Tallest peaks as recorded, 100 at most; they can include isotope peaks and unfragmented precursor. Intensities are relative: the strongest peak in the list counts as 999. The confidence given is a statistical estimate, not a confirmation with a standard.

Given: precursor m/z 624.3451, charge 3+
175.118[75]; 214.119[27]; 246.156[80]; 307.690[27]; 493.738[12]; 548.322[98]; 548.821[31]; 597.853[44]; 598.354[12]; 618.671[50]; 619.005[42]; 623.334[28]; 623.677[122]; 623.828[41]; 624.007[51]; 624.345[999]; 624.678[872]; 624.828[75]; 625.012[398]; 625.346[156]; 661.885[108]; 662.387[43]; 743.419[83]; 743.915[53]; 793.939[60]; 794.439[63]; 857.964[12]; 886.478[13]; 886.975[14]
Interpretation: VGGATYQVPVEVRPSRR
Confidence: very strong, 99%
Molecular formula: C81H135N27O24
Mass error: -2.1 ppm
Explained intensity: 88%
Bonds covered: 9 of 16
From protein: Small ribosomal subunit protein uS7 (rpsG, Q88QN9)
Position in protein: 80-96
Taxon: Pseudomonas putida
Measured neutral mass: 1870.013 Da
What each peak is: prec+++ 624.35, prec+++ iso1 624.68, prec+++ iso2 625.01, prec+++ iso3 625.35, y11++ 661.89, y9++ 548.32, y12++ 743.42, y1 175.12, y13++ iso1 794.44, y13++ 793.94, y12++ iso1 743.92, prec-NH3+++ 618.67, y10++ 597.85, y11++ iso1 662.39, prec-NH3+++ iso1 619.01, y9++ iso1 548.82, b3 214.12, y16++ iso1 886.98, y16++ 886.48, y15++ 857.96, y10++ iso1 598.35

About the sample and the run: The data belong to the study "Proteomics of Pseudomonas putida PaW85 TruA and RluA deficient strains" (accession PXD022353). The sample was prepared from Pseudomonas putida KT2440. Sample details: strain: PaW85 (KT2440 isogenic); material: whole cells; genotype: wild type; medium: M9 glucose + casamino acids; time: mid-log phase. The proteins underwent trypsin digestion. Analysis was carried out on LTQ Orbitrap XL.